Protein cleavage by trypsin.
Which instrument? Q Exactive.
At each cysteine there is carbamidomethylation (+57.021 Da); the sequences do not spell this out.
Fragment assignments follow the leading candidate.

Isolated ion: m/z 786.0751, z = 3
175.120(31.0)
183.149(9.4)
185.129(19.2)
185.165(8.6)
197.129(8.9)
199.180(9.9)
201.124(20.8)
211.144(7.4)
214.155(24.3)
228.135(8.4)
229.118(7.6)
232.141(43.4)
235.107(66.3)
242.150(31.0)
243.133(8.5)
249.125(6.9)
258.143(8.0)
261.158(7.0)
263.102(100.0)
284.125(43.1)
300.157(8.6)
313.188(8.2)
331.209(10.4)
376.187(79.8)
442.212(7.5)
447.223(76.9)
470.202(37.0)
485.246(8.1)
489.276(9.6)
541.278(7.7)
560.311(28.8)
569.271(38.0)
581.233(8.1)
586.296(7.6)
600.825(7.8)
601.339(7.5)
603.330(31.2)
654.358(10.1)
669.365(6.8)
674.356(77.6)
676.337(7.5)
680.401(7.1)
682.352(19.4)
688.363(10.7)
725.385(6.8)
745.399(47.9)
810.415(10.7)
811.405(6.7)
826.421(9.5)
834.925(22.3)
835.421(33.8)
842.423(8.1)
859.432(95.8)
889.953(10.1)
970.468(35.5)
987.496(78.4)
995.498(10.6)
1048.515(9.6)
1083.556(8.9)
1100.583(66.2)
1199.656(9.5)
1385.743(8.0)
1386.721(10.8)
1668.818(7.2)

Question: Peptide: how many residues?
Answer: It has 22 residues.

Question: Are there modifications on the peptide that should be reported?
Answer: No modifications to list.

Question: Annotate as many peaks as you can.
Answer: y1 (175.120); int IA (185.129); int LQ-CO (214.155); int AVG (228.135); y2 (232.141); a2 (235.107); int LQ (242.150); int SAV (258.143); int FI (261.158); b2 (263.102); int PGE (284.125); int ALQ (313.188); y3 (331.209); b3 (376.187); b4 (447.223); int PGEW (470.202); y10-H2O²⁺ (485.246); y5 (489.276); b5 (560.311); int PGEWV (569.271); y6-NH3 (586.296); y6 (603.330); y7 (674.356); int PGEWVI (682.352); b6 (688.363); y8 (745.399); y16-NH3²⁺ (826.421); y16²⁺ (834.925); y16²⁺ isotope (835.421); y9-NH3 (842.423); y9 (859.432); y17-H2O²⁺ (889.953); y10-NH3 (970.468); y10 (987.496); y11-NH3 (1083.556); y11 (1100.583); y12 (1199.656); y13 (1385.743); y16 (1668.818)

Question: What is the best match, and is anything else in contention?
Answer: DFIALQPGEWVIQNAANSAVGR
ID confidence: 99%

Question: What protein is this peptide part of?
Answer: enoyl-[acyl-carrier-protein] reductase (MXAN_0845, Q1DE16), residues 133 to 154.

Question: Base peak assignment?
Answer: That's b2 at m/z 263.102, in other words the first 2 residues (DF), charge 1+.

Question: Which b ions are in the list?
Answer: b2, b3, b4, b5 and b6.

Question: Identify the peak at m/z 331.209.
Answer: The ion y3 gives the peak at m/z 331.209; it corresponds to the last 3 residues (VGR), charge 1+.